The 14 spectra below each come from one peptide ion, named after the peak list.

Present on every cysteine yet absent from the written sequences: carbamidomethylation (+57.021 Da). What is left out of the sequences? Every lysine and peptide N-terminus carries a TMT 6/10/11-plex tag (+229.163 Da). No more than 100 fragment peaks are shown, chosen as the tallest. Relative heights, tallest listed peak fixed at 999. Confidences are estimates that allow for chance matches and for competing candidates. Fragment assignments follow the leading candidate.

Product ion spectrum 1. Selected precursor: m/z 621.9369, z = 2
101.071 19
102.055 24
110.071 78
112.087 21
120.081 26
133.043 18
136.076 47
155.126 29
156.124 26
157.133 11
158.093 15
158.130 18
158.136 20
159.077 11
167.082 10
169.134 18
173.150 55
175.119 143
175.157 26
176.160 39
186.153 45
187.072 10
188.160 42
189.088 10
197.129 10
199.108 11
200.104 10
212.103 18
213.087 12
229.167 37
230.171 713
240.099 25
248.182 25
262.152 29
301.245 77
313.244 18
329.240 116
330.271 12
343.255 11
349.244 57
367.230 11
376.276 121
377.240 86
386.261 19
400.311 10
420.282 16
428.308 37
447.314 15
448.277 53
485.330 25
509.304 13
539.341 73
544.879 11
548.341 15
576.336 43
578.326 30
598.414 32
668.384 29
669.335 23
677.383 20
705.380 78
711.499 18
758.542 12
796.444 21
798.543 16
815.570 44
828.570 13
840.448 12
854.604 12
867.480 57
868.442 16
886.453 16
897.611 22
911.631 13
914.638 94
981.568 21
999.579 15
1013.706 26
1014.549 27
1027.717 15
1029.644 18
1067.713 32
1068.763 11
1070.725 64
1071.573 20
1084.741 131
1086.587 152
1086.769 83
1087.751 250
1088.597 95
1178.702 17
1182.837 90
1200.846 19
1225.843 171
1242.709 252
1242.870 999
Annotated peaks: [(175.12, "y1 +R"), (758.54, "y4 +IIK"), (815.57, "y5 +G"), (914.64, "y6 +V"), (329.24, "b1 +V"), (428.31, "b2 +V"), (485.33, "b3 +G"), (598.41, "b4 +I"), (711.50, "b5 +I"), (1068.76, "b6 +K"), (158.09, "y1-NH3"), (798.54, "y5-NH3"), (897.61, "y6-NH3"), (301.25, "a1"), (400.31, "a2"), (1242.87, "p"), (112.09, "imm(R-NH3)"), (230.17, "cleaved tag")]
Candidate: VVGIIKR
Confidence: 0.90
Precursor mass error: +0.3 ppm; Bond coverage: 6 of 6; Source protein: Exosome complex exonuclease RRP44 (DIS3, Q9Y2L1)

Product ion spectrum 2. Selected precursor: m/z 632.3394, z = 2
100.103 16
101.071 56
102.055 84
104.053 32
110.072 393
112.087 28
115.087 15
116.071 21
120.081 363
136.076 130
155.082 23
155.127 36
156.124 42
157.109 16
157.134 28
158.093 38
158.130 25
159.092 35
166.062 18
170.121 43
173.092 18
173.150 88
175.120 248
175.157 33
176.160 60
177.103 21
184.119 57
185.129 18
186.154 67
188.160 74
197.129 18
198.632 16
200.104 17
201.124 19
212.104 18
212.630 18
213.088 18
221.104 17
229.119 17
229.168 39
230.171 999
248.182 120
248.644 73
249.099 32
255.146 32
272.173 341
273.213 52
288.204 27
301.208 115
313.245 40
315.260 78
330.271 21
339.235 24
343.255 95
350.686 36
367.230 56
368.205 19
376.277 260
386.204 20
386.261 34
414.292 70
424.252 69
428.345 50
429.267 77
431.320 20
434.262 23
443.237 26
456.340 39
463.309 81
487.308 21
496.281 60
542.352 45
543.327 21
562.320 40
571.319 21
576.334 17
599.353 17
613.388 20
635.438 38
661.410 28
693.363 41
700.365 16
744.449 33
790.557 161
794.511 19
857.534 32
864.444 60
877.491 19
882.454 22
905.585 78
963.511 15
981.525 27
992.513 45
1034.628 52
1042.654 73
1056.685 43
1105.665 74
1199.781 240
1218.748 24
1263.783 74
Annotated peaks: [(175.12, "y1 +R"), (272.17, "y2 +P"), (571.32, "y5 +LAD"), (434.26, "b2 +GF"), (562.32, "b3 +Q"), (693.36, "b4 +M"), (877.49, "b6 +LA"), (992.51, "b7 +D"), (157.11, "y1-H2O"), (158.09, "y1-NH3"), (255.15, "y2-NH3"), (101.07, "imm(Q)"), (104.05, "imm(M)"), (112.09, "imm(R-NH3)"), (120.08, "imm(F)"), (230.17, "cleaved tag")]
Candidate: GFQMLADPR
Confidence: 0.99
Precursor mass error: -0.1 ppm; Bond coverage: 6 of 8; Source protein: COMM domain-containing protein 3 (COMMD3, Q9UBI1)

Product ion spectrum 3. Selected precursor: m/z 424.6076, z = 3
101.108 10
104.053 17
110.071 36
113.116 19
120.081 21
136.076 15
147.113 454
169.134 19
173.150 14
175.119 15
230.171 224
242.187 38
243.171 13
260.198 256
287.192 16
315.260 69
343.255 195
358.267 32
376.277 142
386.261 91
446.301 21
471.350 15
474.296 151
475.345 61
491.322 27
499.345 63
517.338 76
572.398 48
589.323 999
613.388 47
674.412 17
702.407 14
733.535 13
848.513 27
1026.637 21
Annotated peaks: [(376.28, "y1 +K"), (475.35, "y2 +V"), (572.40, "y3 +P"), (287.19, "b1 +G"), (386.26, "b2 +V"), (499.35, "b3 +L"), (613.39, "b4 +N"), (358.27, "a2"), (471.35, "a3"), (230.17, "cleaved tag")]
Candidate: GVLNSPVK
Confidence: 0.99
Precursor mass error: -0.4 ppm; Bond coverage: 7 of 7; Source protein: Protein transport protein Sec24C (SEC24C, P53992)

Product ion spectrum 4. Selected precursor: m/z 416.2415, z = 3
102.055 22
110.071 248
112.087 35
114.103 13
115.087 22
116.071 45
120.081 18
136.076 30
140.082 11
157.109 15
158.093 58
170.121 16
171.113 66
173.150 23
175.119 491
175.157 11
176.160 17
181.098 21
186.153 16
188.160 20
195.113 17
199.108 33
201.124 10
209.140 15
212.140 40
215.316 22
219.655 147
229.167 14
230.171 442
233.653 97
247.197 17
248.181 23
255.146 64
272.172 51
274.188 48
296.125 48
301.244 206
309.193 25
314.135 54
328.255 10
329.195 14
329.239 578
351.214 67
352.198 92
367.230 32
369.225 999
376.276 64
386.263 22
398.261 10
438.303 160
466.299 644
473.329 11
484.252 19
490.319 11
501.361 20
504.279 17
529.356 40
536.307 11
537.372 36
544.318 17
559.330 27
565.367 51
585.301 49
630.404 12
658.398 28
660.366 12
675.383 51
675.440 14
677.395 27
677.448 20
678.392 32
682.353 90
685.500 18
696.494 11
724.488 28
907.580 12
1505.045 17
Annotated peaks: [(175.12, "y1 +R"), (272.17, "y2 +P"), (369.23, "y3 +P"), (484.25, "y4 +D"), (585.30, "y5 +T"), (682.35, "y6 +P"), (329.24, "b1 +V"), (466.30, "b2 +H"), (233.65, "b2 2+"), (565.37, "b3 +V"), (157.11, "y1-H2O"), (158.09, "y1-NH3"), (255.15, "y2-NH3"), (351.21, "y3-H2O"), (352.20, "y3-NH3"), (301.24, "a1"), (438.30, "a2"), (537.37, "a3"), (171.11, "int PT-CO"), (181.10, "int PT-H2O"), (195.11, "int PP"), (199.11, "int PT"), (296.13, "int PTD-H2O"), (314.14, "int PTD"), (110.07, "imm(H)"), (112.09, "imm(R-NH3)"), (230.17, "cleaved tag")]
Candidate: VHVPTDPPR
Confidence: 0.99
Precursor mass error: -0.5 ppm; Bond coverage: 8 of 8; Source protein: F-box/WD repeat-containing protein 9 (FBXW9, Q5XUX1)

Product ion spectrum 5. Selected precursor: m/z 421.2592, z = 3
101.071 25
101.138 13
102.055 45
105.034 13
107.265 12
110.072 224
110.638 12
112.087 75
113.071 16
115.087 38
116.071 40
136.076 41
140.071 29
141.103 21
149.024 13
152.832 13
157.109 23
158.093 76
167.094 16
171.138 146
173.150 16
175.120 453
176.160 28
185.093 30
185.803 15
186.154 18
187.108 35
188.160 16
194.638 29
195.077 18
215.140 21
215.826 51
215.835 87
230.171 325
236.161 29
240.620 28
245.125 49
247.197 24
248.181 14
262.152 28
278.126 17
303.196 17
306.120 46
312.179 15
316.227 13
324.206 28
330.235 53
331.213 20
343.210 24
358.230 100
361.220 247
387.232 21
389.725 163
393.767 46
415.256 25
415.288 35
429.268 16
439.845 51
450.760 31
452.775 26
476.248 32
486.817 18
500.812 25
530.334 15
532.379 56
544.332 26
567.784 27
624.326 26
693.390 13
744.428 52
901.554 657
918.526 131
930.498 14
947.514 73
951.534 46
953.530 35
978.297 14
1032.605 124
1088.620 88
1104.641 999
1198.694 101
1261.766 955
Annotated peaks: [(175.12, "y1 +R"), (262.15, "y2 +S"), (361.22, "y3 +V"), (476.25, "y4 +D"), (452.78, "y6 2+ +AK"), (358.23, "b1 +Q"), (429.27, "b2 +A"), (393.77, "b3 2+ +K"), (901.55, "b4 +D"), (500.81, "b5 2+ +V"), (544.33, "b6 2+ +S"), (157.11, "y1-H2O"), (158.09, "y1-NH3"), (245.13, "y2-NH3"), (343.21, "y3-H2O"), (330.24, "a1"), (415.26, "p-H2O 3+"), (1261.77, "p"), (101.07, "imm(Q)"), (112.09, "imm(R-NH3)"), (230.17, "cleaved tag")]
Candidate: QAKDVSR
Confidence: 0.99
Precursor mass error: +0.2 ppm; Bond coverage: 6 of 6; Source protein: Clathrin light chain A (CLTA, P09496)

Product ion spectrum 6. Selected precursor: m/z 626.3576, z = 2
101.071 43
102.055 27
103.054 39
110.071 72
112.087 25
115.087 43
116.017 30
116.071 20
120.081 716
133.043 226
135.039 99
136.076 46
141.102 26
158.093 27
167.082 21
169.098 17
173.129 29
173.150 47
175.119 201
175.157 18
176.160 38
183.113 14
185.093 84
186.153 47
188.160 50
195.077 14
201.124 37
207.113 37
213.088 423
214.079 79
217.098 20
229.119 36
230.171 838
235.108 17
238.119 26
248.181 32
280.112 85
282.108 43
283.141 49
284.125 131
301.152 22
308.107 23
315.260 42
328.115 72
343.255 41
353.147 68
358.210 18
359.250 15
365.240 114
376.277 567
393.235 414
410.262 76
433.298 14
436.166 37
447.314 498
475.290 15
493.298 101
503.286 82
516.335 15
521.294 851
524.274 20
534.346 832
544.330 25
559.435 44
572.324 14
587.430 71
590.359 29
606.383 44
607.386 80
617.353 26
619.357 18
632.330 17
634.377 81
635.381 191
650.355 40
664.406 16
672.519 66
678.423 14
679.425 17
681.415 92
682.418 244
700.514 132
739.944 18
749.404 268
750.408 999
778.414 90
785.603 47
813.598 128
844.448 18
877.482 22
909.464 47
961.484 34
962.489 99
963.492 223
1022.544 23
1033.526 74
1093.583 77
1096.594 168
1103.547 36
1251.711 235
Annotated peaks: [(175.12, "y1 +R"), (909.46, "y7"), (343.26, "b1 +L"), (503.29, "b2 +C"), (650.36, "b3 +F"), (778.41, "b4 +Q"), (877.48, "b5 +V"), (158.09, "y1-NH3"), (358.21, "y3-NH3"), (315.26, "a1"), (475.29, "a2"), (617.35, "p-H2O 2+"), (1251.71, "p"), (101.07, "imm(Q)"), (112.09, "imm(R-NH3)"), (120.08, "imm(F)"), (133.04, "imm(C(cam))"), (230.17, "cleaved tag")]
Candidate: LCFQVTVR
Confidence: 0.90
Precursor mass error: -0.1 ppm; Bond coverage: 6 of 7; Source protein: Transcription factor p65 (RELA, Q04206)

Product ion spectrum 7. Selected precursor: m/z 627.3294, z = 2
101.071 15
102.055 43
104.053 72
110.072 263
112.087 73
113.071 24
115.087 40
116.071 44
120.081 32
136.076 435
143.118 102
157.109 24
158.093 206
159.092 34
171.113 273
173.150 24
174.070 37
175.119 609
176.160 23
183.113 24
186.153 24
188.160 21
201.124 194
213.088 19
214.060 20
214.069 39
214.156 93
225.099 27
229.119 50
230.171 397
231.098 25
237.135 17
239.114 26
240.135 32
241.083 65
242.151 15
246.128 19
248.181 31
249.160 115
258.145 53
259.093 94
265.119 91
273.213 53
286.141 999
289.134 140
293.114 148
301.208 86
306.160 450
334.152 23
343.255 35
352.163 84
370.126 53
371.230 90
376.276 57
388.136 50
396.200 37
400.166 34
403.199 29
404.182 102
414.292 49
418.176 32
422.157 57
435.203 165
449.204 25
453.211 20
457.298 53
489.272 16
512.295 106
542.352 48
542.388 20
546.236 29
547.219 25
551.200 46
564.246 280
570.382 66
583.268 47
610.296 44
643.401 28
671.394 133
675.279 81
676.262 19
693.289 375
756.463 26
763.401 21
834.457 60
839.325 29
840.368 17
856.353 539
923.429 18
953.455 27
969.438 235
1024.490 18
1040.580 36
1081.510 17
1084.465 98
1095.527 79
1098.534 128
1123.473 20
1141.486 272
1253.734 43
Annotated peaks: [(175.12, "y1 +R"), (583.27, "y4 +YMN"), (840.37, "y6 +QE"), (953.46, "y7 +L"), (301.21, "b1 +A"), (414.29, "b2 +L"), (542.35, "b3 +Q"), (671.39, "b4 +E"), (834.46, "b5 +Y"), (157.11, "y1-H2O"), (158.09, "y1-NH3"), (273.21, "a1"), (643.40, "a4"), (101.07, "imm(Q)"), (102.06, "imm(E)"), (104.05, "imm(M)"), (112.09, "imm(R-NH3)"), (136.08, "imm(Y)"), (230.17, "cleaved tag")]
Candidate: ALQEYMNR
Confidence: 0.90
Could also be: ALQEYNMR [0.05]
These differ by one swap of neighbours.
Precursor mass error: +0.4 ppm; Bond coverage: 6 of 7; Source protein: Centrosomal protein CCDC61 (CCDC61, Q9Y6R9)

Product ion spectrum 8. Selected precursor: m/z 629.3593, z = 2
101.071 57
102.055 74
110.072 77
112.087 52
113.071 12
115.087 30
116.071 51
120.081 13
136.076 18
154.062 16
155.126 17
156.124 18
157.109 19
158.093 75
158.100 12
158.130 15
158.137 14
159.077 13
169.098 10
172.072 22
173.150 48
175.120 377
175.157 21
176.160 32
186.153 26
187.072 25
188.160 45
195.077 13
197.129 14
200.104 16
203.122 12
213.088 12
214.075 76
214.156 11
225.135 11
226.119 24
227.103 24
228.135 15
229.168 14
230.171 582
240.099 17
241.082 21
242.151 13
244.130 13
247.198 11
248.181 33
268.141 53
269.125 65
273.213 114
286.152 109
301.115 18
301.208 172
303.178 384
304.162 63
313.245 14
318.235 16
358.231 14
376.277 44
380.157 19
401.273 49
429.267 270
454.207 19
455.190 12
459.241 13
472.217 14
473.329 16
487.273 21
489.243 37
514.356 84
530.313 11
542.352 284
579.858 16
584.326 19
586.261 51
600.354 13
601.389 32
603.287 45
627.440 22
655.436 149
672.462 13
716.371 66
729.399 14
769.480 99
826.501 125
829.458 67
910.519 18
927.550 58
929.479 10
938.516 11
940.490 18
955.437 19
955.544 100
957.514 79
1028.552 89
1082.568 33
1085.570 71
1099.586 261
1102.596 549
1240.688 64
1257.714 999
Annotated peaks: [(175.12, "y1 +R"), (303.18, "y2 +Q"), (489.24, "y4 +GE"), (603.29, "y5 +N"), (716.37, "y6 +L"), (829.46, "y7 +L"), (957.51, "y8 +Q"), (301.21, "b1 +A"), (429.27, "b2 +Q"), (542.35, "b3 +L"), (655.44, "b4 +L"), (769.48, "b5 +N"), (826.50, "b6 +G"), (955.54, "b7 +E"), (157.11, "y1-H2O"), (158.09, "y1-NH3"), (286.15, "y2-NH3"), (472.22, "y4-NH3"), (586.26, "y5-NH3"), (940.49, "y8-NH3"), (938.52, "b7-NH3"), (273.21, "a1"), (401.27, "a2"), (514.36, "a3"), (627.44, "a4"), (927.55, "a7"), (1257.71, "p"), (301.12, "int NGE"), (101.07, "imm(Q)"), (102.06, "imm(E)"), (112.09, "imm(R-NH3)"), (230.17, "cleaved tag")]
Candidate: AQLLNGEQR
Confidence: 0.99
Precursor mass error: +0.0 ppm; Bond coverage: 8 of 8; Source protein: Protein Shroom4 (SHROOM4, Q9ULL8)

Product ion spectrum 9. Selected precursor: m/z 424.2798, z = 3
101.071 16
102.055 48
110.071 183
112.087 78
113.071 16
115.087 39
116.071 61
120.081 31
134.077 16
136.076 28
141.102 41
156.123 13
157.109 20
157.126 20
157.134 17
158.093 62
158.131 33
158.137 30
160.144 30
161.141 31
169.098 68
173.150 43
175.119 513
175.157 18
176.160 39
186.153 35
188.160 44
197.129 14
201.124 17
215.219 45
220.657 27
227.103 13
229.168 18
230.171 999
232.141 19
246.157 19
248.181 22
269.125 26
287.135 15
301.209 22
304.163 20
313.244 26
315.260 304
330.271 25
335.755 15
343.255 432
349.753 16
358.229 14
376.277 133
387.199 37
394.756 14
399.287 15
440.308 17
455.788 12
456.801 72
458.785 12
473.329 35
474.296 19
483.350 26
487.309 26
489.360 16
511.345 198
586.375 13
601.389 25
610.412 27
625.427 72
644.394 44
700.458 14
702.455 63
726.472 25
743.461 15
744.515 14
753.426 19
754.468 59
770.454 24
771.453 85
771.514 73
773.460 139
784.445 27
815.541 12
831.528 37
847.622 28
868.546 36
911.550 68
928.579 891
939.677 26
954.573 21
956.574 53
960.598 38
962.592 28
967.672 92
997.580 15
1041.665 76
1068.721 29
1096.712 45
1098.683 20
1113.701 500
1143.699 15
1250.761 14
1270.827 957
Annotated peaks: [(175.12, "y1 +R"), (304.16, "y2 +E"), (831.53, "y5 +AVK"), (928.58, "y6 +P"), (343.26, "b1 +I"), (440.31, "b2 +P"), (511.35, "b3 +A"), (610.41, "b4 +V"), (967.67, "b5 +K"), (1096.71, "b6 +E"), (157.11, "y1-H2O"), (158.09, "y1-NH3"), (287.14, "y2-NH3"), (644.39, "y3-NH3"), (743.46, "y4-NH3"), (911.55, "y6-NH3"), (455.79, "y6-H2O 2+"), (315.26, "a1"), (483.35, "a3"), (939.68, "a5"), (1068.72, "a6"), (1270.83, "p"), (586.38, "int VKE"), (625.43, "int PAVK"), (754.47, "int PAVKE"), (102.06, "imm(E)"), (112.09, "imm(R-NH3)"), (230.17, "cleaved tag")]
Candidate: IPAVKER
Confidence: 0.99
Precursor mass error: +0.1 ppm; Bond coverage: 6 of 6; Source protein: Heat shock protein 105 kDa (HSPH1, Q92598)

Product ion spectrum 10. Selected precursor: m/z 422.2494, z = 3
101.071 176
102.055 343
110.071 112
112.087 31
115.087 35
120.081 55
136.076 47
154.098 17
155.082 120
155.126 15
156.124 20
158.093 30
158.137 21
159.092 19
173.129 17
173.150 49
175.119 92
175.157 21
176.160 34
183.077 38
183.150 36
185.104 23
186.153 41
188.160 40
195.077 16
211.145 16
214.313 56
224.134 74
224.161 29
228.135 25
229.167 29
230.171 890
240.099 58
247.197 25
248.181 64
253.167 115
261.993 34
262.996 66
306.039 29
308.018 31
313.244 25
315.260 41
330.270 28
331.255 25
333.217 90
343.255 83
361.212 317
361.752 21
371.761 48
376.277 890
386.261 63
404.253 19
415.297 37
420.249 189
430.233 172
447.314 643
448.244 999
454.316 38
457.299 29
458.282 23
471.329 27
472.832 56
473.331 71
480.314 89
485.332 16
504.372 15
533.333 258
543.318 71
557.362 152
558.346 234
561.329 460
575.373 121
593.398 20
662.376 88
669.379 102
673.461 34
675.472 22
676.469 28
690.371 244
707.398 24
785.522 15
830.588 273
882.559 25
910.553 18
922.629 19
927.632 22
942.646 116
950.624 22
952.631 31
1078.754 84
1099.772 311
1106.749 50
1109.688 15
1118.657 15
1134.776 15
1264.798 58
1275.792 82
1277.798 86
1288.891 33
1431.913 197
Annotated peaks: [(376.28, "y1 +K"), (447.31, "y2 +A"), (224.16, "y2 2+"), (575.37, "y3 +Q"), (361.21, "b1 +M"), (448.24, "b2 +S"), (561.33, "b3 +L"), (690.37, "b4 +E"), (557.36, "y3-H2O"), (558.35, "y3-NH3"), (430.23, "b2-H2O"), (543.32, "b3-H2O"), (333.22, "a1"), (420.25, "a2"), (533.33, "a3"), (662.38, "a4"), (101.07, "imm(Q)"), (102.06, "imm(E)"), (230.17, "cleaved tag")]
Candidate: MSLEQAK
Confidence: 0.99
Precursor mass error: +0.1 ppm; Bond coverage: 6 of 6; Source protein: mRNA cap guanine-N(7) methyltransferase (RNMT, O43148)

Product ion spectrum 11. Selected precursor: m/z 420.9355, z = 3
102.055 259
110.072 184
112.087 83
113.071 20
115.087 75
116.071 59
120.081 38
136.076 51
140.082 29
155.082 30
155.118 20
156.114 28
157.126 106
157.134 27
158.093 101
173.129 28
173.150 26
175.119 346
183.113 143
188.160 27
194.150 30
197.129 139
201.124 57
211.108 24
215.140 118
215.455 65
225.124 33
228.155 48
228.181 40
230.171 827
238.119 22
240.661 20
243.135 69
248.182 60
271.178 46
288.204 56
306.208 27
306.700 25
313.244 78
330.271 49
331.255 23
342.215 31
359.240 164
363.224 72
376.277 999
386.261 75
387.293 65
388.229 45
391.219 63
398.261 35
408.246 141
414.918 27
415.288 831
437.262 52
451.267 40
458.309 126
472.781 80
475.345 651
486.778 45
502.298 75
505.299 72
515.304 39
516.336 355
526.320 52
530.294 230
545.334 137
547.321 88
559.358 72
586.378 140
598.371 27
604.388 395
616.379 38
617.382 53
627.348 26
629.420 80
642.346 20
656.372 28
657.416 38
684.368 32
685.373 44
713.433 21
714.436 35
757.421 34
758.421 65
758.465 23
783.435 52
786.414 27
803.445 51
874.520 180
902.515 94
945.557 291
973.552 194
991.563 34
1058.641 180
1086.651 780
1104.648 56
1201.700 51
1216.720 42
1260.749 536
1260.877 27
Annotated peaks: [(376.28, "y1 +K"), (475.35, "y2 +V"), (604.39, "y3 +E"), (359.24, "y4 2+ +L"), (657.42, "b4"), (586.38, "y3-H2O"), (451.27, "y6-NH3 2+"), (526.32, "b3-H2O"), (516.34, "a3"), (629.42, "a4"), (102.06, "imm(E)"), (230.17, "cleaved tag")]
Candidate: LSNLEVK
Confidence: 0.90
Precursor mass error: -0.6 ppm; Bond coverage: 4 of 6

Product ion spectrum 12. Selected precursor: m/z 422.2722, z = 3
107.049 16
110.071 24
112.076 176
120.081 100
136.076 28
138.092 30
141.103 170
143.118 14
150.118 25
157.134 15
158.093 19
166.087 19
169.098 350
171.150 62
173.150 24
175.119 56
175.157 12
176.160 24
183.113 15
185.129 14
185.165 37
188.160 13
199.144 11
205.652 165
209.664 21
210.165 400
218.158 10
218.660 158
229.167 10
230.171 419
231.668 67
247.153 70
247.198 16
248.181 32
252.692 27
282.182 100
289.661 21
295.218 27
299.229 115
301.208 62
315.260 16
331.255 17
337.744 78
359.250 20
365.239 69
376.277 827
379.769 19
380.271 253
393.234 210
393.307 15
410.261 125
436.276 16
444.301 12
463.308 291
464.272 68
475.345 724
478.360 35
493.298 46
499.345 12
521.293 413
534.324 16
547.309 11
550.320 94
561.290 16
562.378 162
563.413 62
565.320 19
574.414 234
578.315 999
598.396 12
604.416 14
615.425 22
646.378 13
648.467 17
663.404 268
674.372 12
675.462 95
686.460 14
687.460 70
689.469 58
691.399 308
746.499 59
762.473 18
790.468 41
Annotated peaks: [(376.28, "y1 +K"), (475.35, "y2 +V"), (574.41, "y3 +V"), (393.23, "b1 +Y"), (521.29, "b2 +Q"), (578.32, "b3 +G"), (691.40, "b4 +L"), (790.47, "b5 +V"), (359.25, "y1-NH3"), (561.29, "b3-NH3"), (674.37, "b4-NH3"), (365.24, "a1"), (493.30, "a2"), (550.32, "a3"), (663.40, "a4"), (762.47, "a5"), (171.15, "int VV-CO"), (199.14, "int VV"), (136.08, "imm(Y)"), (230.17, "cleaved tag")]
Candidate: YQGLVVK
Confidence: 0.99
Precursor mass error: -0.7 ppm; Bond coverage: 6 of 6

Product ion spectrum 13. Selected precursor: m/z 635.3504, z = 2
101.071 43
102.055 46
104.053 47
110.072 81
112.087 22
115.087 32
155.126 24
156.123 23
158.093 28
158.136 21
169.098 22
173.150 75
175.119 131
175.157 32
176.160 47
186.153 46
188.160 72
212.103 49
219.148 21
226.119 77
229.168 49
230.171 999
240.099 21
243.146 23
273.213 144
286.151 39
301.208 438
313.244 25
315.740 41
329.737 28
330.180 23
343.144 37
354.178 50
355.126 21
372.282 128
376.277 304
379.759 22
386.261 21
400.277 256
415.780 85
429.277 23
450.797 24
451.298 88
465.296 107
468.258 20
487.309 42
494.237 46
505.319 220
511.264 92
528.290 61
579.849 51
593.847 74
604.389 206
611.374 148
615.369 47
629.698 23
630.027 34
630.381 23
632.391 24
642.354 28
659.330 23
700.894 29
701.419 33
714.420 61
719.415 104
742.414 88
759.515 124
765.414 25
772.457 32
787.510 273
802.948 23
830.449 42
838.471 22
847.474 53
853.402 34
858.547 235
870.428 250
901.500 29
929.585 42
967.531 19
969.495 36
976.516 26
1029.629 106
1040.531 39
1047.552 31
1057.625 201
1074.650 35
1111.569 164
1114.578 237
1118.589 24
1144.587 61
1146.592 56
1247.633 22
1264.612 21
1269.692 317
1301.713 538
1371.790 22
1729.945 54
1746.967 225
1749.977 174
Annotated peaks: [(175.12, "y1 +R"), (528.29, "y4 +PQQ"), (659.33, "y5 +M"), (870.43, "y7 +PN"), (969.50, "y8 +V"), (301.21, "b1 +A"), (400.28, "b2 +V"), (611.37, "b4 +PN"), (742.41, "b5 +M"), (967.53, "b7 +PQ"), (158.09, "y1-NH3"), (286.15, "y2-NH3"), (511.26, "y4-NH3"), (853.40, "y7-NH3"), (273.21, "a1"), (372.28, "a2"), (714.42, "a5"), (1269.69, "p"), (343.14, "int PNM"), (354.18, "int PQQ"), (101.07, "imm(Q)"), (104.05, "imm(M)"), (112.09, "imm(R-NH3)"), (230.17, "cleaved tag")]
Candidate: AVPNMPQQR
Confidence: 0.99
Precursor mass error: +0.0 ppm; Bond coverage: 6 of 8; Source protein: Ataxin-2 (ATXN2, Q99700)

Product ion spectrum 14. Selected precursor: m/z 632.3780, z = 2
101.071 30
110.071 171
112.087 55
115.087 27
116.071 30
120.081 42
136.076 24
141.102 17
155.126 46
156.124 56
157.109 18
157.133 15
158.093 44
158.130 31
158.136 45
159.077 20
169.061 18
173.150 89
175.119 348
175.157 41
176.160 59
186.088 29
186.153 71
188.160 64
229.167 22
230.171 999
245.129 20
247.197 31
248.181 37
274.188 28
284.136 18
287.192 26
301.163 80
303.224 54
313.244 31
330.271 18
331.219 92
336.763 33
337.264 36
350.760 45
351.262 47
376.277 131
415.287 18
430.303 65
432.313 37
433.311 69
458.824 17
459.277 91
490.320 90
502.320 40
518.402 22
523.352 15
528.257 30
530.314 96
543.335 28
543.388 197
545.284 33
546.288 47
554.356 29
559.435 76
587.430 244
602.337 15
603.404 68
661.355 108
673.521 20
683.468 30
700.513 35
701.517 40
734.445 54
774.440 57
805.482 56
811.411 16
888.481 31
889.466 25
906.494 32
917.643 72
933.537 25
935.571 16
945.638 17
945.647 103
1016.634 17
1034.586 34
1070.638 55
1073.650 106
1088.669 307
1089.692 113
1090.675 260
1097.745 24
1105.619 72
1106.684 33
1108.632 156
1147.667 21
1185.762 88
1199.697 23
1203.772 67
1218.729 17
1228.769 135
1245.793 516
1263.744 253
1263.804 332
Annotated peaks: [(376.28, "y1 +K"), (490.32, "y2 +N"), (603.40, "y3 +L"), (734.45, "y4 +M"), (805.48, "y5 +A"), (933.54, "y6 +Q"), (331.22, "b1 +T"), (459.28, "b2 +Q"), (530.31, "b3 +A"), (661.36, "b4 +M"), (774.44, "b5 +L"), (888.48, "b6 +N"), (303.22, "a1"), (502.32, "a3"), (1263.74, "p"), (101.07, "imm(Q)"), (230.17, "cleaved tag")]
Candidate: TQAMLNK
Confidence: 0.90
Precursor mass error: -0.6 ppm; Bond coverage: 6 of 6

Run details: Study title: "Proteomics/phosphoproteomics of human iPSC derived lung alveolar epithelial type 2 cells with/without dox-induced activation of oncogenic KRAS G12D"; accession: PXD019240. Sample from Homo sapiens. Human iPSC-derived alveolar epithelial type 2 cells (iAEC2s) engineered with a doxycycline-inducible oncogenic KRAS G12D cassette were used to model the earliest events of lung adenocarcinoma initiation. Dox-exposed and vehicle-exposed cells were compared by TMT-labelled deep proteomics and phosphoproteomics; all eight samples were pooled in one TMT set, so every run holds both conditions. The proteins were cleaved with trypsin. The instrument was Q Exactive HF-X. Peaks come from MaxQuant's processed lists, in which most multiply charged fragments are given as 1+.